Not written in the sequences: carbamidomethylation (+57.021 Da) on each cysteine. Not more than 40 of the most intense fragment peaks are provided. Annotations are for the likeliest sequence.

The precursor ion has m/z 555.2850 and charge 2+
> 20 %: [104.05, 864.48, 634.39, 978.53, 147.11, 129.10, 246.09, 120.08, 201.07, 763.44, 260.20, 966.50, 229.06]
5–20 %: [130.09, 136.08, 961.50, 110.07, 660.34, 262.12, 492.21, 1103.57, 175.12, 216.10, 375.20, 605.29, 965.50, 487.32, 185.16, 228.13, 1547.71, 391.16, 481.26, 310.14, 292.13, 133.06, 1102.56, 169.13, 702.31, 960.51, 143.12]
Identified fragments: 104.05 imm. M, 120.08 imm. F, 129.10 y1-H2O+, 130.09 y1-NH3+, 147.11 y1+, 216.10 internal-NT, 228.13 internal-NI, 229.06 b2-NH3+, 246.09 b2+, 260.20 y2+, 262.12 internal-FN, 375.20 internal-FNI, 481.26 y8-NH3++, 487.32 y4+, 492.21 internal-NTEF, 634.39 y5+, 763.44 y6+, 864.48 y7+, 960.51 y8-H2O+, 961.50 y8-NH3+, 978.53 y8+
Proposed peptide: MNTEFNIIK (0.99)
Precursor error: -2.9 ppm | Share of listed intensity explained: 70% | Backbone bonds with an ion: 7 of 8

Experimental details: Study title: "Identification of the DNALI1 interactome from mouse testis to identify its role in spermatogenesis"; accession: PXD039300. Material from Mus musculus was analysed. Sample details: material: testis; genotype: Dnali1 knockout; treatment: anti-DNALI1 immunoprecipitation; extract: anti-DNALI1 immunoprecipitate; method: Orbitrap Fusion HCD DDA. Digestion was done with trypsin. Charge deconvolution was applied to those fragments whose charge was readable.